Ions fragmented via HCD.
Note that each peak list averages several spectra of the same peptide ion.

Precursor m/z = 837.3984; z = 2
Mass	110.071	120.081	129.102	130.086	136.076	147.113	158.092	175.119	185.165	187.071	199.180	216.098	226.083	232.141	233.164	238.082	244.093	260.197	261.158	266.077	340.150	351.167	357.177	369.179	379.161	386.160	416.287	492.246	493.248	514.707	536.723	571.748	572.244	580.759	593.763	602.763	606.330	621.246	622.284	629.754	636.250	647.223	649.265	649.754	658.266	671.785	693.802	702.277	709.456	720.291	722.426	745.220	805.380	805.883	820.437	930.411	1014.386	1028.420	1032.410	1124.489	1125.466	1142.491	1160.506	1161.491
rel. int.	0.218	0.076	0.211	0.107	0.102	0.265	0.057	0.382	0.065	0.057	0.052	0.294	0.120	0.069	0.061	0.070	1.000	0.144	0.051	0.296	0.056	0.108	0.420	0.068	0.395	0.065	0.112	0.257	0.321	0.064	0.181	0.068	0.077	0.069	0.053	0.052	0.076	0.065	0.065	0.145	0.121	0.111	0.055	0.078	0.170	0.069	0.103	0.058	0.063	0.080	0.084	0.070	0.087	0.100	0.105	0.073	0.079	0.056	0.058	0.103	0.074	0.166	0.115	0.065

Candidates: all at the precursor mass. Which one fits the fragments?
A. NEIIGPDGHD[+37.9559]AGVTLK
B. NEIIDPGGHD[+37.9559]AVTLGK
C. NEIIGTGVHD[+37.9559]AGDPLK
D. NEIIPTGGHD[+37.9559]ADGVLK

Select D (NEIIPTGGHD[+37.9559]ADGVLK). The counts of b and y ions that match are 5 for A, 4 for B, 5 for C and 10 for D.

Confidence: secure
Peak labels: 110.071 [H immonium]; 129.102 [y1-H2O]; 130.086 [y1-NH3]; 147.113 [y1]; 187.071 [internal AD]; 216.098 [a2]; 226.083 [b2-H2O]; 244.093 [b2]; 260.197 [y2]; 340.150 [b3-NH3]; 357.177 [b3]; 416.287 [y4]; 536.723 [b10^2]; 572.244 [b11^2]; 593.763 [y12-H2O^2]; 602.763 [y12^2]; 621.246 [b12-NH3^2]; 629.754 [b12^2]; 649.265 [b13-H2O^2]; 649.754 [b13-NH3^2]; 658.266 [b13^2]; 1125.466 [b11-H2O]